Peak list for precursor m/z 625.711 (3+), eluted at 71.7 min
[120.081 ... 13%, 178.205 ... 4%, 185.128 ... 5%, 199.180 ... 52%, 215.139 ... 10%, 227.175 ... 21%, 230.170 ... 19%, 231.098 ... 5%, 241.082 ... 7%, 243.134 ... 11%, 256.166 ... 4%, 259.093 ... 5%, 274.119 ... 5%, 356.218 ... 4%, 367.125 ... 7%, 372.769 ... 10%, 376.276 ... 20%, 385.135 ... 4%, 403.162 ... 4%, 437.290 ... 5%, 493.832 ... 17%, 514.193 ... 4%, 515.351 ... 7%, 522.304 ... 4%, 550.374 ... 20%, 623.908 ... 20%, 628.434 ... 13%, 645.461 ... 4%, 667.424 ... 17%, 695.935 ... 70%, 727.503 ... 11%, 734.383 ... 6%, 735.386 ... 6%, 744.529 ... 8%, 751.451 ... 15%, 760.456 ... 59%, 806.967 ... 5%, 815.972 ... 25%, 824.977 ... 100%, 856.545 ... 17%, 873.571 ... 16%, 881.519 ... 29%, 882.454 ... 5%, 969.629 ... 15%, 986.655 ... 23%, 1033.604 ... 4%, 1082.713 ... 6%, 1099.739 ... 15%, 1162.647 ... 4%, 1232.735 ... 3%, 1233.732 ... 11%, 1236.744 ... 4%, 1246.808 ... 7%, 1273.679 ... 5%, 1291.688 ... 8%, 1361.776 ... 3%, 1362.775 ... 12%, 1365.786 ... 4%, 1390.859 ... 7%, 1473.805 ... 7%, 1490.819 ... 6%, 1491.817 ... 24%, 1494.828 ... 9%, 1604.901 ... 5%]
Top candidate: ILEEGSFLLEVLRK(+229.16), probability 0.99
Modifications: a TMT 6/10/11-plex tag on K14; Theoretical neutral mass: 1874.1080 Da; Explained intensity: 81%; Bonds covered: 12 of 13; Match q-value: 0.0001; From protein: Cytochrome P450 2F2 (Cyp2f2, P33267); Residues: 146-159; Protein's organism: Mus musculus
What each peak is:
[120.081 ... 13% imm(F), 178.205 ... 4% none, 185.128 ... 5% none, 199.180 ... 52% a2, 215.139 ... 10% int. LE-CO, 227.175 ... 21% b2, 230.170 ... 19% tag ion, 231.098 ... 5% int. EE-CO, 241.082 ... 7% int. EE-H2O, 243.134 ... 11% int. LE, 256.166 ... 4% none, 259.093 ... 5% int. EE, 274.119 ... 5% none, 356.218 ... 4% b3, 367.125 ... 7% none, 372.769 ... 10% y4 2+, 376.276 ... 20% y1, 385.135 ... 4% none, 403.162 ... 4% none, 437.290 ... 5% y5 2+, 493.832 ... 17% y6 2+, 514.193 ... 4% none, 515.351 ... 7% y2-NH3, 522.304 ... 4% none, 550.374 ... 20% y7 2+, 623.908 ... 20% y8 2+, 628.434 ... 13% y3-NH3, 645.461 ... 4% y3, 667.424 ... 17% y9 2+, 695.935 ... 70% y10 2+, 727.503 ... 11% y4-NH3, 734.383 ... 6% none, 735.386 ... 6% none, 744.529 ... 8% y4, 751.451 ... 15% y11-H2O 2+, 760.456 ... 59% y11 2+, 806.967 ... 5% none, 815.972 ... 25% y12-H2O 2+, 824.977 ... 100% y12 2+, 856.545 ... 17% y5-NH3, 873.571 ... 16% y5, 881.519 ... 29% y13 2+, 882.454 ... 5% none, 969.629 ... 15% y6-NH3, 986.655 ... 23% y6, 1033.604 ... 4% none, 1082.713 ... 6% y7-NH3, 1099.739 ... 15% y7, 1162.647 ... 4% none, 1232.735 ... 3% none, 1233.732 ... 11% none, 1236.744 ... 4% none, 1246.808 ... 7% y8, 1273.679 ... 5% none, 1291.688 ... 8% none, 1361.776 ... 3% none, 1362.775 ... 12% none, 1365.786 ... 4% none, 1390.859 ... 7% y10, 1473.805 ... 7% none, 1490.819 ... 6% none, 1491.817 ... 24% none, 1494.828 ... 9% none, 1604.901 ... 5% none]

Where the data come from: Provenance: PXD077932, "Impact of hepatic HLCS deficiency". The biological material was derived from Mus musculus. Experimental condition: run type: fraction series; material: liver; genotype: Hlcs floxed; time: 24 h fasted; tmt mix: eGFP-injected control and iCre-injected Hlcs liver knockout; fraction: 11. Digestion enzyme: trypsin. Tandem mass spectra were obtained on Orbitrap Fusion Lumos by means of HCD fragmentation.